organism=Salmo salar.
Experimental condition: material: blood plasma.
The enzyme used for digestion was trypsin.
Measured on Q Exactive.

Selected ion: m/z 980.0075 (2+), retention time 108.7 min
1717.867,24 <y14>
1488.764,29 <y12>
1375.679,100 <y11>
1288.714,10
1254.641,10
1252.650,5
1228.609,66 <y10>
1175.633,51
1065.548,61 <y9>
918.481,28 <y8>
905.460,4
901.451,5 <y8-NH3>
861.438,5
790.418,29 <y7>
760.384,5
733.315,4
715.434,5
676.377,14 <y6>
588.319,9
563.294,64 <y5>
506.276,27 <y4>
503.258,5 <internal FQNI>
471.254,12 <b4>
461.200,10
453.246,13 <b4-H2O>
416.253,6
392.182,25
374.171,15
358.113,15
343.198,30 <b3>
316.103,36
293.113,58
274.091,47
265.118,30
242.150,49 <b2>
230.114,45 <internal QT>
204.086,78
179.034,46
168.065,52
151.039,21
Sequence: IQTQIFYFQNIGPYAR, probability 0.99
Elemental formula: C93H135N23O24
Error: -2.3 ppm
Explained intensity: 52%
Cleavages seen: 11 of 15
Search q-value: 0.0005
From protein: Uncharacterized protein (LOC106570873, A0ABM3CXL7)
Order not fixed by the main ion series: I1-Q2, P13-R16